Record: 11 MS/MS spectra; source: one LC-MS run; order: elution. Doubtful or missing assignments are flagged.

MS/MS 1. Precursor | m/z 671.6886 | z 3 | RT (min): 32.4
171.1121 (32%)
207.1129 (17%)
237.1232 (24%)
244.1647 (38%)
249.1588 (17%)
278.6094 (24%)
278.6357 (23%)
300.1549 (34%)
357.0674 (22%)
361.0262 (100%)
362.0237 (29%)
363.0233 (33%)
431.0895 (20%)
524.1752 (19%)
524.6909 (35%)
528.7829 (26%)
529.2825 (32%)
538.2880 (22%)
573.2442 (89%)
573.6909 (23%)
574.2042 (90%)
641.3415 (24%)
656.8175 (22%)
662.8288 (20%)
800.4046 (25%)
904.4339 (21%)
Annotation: 244.1647 y2, 300.1549 b3, 171.1121 b2, 800.4046 y14^2, 641.3415 y5
Likeliest peptide: IGELSALTEQSNKPYHPK picked at isotope +1, 0.90

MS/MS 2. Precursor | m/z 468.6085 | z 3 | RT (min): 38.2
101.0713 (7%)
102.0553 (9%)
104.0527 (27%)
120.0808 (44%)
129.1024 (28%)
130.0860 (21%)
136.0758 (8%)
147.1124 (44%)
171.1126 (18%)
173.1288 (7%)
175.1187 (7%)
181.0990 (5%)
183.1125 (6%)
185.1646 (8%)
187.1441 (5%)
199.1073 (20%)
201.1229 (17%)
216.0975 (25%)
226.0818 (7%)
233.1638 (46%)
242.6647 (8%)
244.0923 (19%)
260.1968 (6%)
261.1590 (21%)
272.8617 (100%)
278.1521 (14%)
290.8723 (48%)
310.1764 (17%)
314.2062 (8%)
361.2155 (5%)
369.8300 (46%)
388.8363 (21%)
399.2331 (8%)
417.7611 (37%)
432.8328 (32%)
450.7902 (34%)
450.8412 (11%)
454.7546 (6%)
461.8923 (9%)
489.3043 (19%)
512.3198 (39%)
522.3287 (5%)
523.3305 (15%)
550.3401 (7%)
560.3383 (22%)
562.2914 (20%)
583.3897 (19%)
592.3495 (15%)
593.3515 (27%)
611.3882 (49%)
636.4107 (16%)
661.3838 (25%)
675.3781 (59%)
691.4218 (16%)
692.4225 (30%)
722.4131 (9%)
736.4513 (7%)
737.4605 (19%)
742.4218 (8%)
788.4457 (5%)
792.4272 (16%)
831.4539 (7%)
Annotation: 611.3882 b5, 147.1124 y1, 512.3198 b4, 129.1024 y1-18, 104.0527 imm(M), 661.3838 y7, 560.3383 y6, 130.0860 y1-17, 583.3897 a5, 489.3043 y5, 792.4272 y8, 102.0553 imm(E), 314.2062 y3-17, 399.2331 b3, 742.4218 b6, 260.1968 y2
Likeliest peptide: LREIVMTASAAIK picked at isotope +1, 0.99

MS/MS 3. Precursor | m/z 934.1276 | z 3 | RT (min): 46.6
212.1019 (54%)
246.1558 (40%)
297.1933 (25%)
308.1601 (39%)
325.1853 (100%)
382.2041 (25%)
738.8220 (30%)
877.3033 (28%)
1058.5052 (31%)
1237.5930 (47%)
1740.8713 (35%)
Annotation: 325.1853 b3, 212.1019 b2, 1237.5930 y24^2, 246.1558 y2, 308.1601 b3-17, 1740.8713 y16, 1058.5052 b11, 382.2041 b4, 297.1933 a3
Likeliest peptide: NPLGATGMSQTPNIAANETVIDKNDAR picked at isotope +2, 0.55; or something unlisted, 0.45

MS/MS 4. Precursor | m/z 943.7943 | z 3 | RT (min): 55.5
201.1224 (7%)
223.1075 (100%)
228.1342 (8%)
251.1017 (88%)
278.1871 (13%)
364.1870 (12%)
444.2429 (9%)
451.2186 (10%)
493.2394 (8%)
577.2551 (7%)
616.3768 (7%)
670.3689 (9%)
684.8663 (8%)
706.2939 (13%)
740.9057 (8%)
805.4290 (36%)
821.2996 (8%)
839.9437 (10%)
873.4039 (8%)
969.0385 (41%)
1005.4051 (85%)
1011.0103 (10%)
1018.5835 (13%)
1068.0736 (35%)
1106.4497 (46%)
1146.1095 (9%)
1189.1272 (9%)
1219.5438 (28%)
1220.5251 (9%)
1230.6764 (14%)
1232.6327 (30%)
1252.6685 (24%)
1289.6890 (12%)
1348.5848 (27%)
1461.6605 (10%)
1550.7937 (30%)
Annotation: 251.1017 y4-17^2, 1005.4051 y9, 1106.4497 y10, 805.4290 b14^2, 1219.5438 y11, 1348.5848 y12, 1230.6764 b11, 706.2939 y6, 1461.6605 y13, 740.9057 b13^2, 228.1342 LN internal
Likeliest peptide: KLELNVVSSPYHLEITPSDMGNNDR picked at isotope +1, 0.75; or KLELN(deam)VVSSPYHLEITPSDMGNNDR, 0.15
The 1 Da shift has two readings: isotope or deamidation.

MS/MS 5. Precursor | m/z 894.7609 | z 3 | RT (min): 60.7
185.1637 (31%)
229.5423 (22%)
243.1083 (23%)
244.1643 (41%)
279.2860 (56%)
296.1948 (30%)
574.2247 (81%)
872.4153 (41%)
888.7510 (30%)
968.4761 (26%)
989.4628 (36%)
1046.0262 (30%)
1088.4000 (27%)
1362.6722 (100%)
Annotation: 574.2247 b5-17, 872.4153 y16^2, 989.4628 y18^2, 1046.0262 y19^2, 888.7510 precursor-17^3, 243.1083 b2
Likeliest peptide: QNYNALFSGGNISEHDTALTMELR picked at isotope +1, 0.60; or something unlisted, 0.40

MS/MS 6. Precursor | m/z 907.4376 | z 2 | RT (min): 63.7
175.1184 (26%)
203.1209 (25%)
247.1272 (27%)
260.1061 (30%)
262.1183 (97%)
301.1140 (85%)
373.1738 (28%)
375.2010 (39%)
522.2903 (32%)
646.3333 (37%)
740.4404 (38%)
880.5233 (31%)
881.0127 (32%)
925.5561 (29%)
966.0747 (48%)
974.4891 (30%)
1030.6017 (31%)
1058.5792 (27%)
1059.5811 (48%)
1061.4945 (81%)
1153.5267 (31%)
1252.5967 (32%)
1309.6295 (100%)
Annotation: 262.1183 b2, 375.2010 b3, 646.3333 y6, 1252.5967 y11, 1153.5267 y10
Likeliest peptide: FNIWVYQSEPDSSLK picked at isotope +1, 0.85; or something unlisted, 0.15

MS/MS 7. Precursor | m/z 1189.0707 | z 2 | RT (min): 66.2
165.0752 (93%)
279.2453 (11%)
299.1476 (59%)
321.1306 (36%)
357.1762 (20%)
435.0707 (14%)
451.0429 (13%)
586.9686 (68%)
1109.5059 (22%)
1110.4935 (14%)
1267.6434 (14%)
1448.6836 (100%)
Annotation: 1448.6836 y12, 1109.5059 y9, 357.1762 b3, 1267.6434 b11
Likeliest peptide: NEILEETVPELPEDYEISEK picked at isotope +1, 0.60; or something unlisted, 0.40

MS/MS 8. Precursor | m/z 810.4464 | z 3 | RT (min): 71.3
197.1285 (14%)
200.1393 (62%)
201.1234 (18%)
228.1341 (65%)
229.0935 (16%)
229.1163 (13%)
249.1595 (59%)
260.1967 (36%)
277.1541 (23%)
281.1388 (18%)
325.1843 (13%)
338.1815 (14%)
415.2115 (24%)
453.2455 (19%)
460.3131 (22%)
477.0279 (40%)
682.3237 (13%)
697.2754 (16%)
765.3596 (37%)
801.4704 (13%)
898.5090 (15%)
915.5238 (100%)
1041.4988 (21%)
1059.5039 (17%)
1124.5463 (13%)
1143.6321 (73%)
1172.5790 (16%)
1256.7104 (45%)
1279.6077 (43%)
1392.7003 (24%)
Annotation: 915.5238 y8, 1143.6321 y10, 228.1341 VQ internal, 200.1393 VQ-28 internal, 249.1595 a2, 1256.7104 y11, 260.1967 y2, 277.1541 b2, 460.3131 y4, 1041.4988 b9-18, 453.2455 PVQQ internal, 201.1234 LS internal, 1059.5039 b9, 1172.5790 b10, 229.0935 NN internal, 898.5090 y8-17, 197.1285 PV internal, 229.1163 LD internal, 801.4704 y7, 325.1843 PVQ internal
Likeliest peptide: LYPVQQNDTILDINNNLSIIK picked at isotope +1, 0.90

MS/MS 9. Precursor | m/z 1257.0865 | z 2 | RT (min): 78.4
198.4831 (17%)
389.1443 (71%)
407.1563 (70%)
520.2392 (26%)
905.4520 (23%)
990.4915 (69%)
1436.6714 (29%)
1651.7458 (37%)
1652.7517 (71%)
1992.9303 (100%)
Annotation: 1992.9303 y17, 1652.7517 y14 M+1, 389.1443 b3-18, 407.1563 b3, 1651.7458 y14, 1436.6714 y12, 520.2392 b4, 905.4520 y7
Likeliest peptide: EYNLPLMSQSESLDWLENSTR picked at isotope +1, 0.90

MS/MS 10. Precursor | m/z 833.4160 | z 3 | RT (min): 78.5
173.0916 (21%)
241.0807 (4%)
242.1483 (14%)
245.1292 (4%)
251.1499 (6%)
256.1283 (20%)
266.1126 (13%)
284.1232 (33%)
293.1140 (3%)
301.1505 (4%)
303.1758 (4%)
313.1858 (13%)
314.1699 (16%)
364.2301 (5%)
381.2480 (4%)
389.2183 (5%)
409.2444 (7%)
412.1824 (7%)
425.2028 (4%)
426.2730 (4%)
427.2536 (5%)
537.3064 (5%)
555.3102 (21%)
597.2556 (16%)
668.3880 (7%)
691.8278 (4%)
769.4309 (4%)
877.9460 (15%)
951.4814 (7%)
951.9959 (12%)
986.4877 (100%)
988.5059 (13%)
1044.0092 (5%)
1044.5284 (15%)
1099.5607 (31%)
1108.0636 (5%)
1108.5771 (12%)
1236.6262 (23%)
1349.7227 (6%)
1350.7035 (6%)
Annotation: 986.4877 y8, 284.1232 b2, 1099.5607 y9, 1236.6262 y10, 256.1283 a2, 597.2556 b5, 877.9460 y14^2, 266.1126 b2-18, 412.1824 b3, 951.4814 y15^2, 251.1499 LH internal, 1349.7227 y11, 1108.0636 y18^2, 1044.0092 y17^2, 364.2301 ILH internal, 303.1758 y2, 691.8278 b11-17^2, 293.1140 YE internal
Likeliest peptide: (+26)-EQQNAFYEILHLPNLTEEQR, 0.40; or something unlisted, 0.60

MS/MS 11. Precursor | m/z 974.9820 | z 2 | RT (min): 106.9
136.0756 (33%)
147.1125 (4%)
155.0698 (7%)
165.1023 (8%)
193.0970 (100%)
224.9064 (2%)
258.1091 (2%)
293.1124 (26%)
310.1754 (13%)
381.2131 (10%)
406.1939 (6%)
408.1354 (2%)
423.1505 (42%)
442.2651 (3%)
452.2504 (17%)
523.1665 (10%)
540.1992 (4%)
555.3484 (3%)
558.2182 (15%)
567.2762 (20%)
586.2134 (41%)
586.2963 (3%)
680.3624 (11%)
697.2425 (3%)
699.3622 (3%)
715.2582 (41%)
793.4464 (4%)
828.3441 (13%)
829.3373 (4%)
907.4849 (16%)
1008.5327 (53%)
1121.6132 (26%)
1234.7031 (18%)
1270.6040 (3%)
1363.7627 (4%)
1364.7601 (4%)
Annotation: 1008.5327 y9, 423.1505 b4, 715.2582 b6, 586.2134 b5, 136.0756 imm(Y), 293.1124 YE internal, 1121.6132 y10, 567.2762 y5, 1234.7031 y11, 452.2504 y4, 907.4849 y8, 558.2182 a5, 828.3441 b7, 310.1754 y2, 680.3624 y6, 381.2131 y3, 406.1939 YEL internal, 1364.7601 y12 M+1, 1363.7627 y12, 793.4464 y7, 147.1125 y1, 442.2651 LITN internal, 697.2425 b6-18, 258.1091 DAA internal
Likeliest peptide: GLDDYELITNLIDAAYK with a sodium ion in place of a proton (+21.982 Da); the site is not settled, 0.90

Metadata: The sample derives from Saccharomyces cerevisiae. Sample conditions: strain: BY4741; material: cells; genotype: NAT3-protein A tagged; treatment: bait Nat3p (NatB); extract: IgG affinity purification of translating ribosomes (sel-TRAP). Proteins were proteolysed with trypsin. Data were collected with HCD fragmentation on Q Exactive.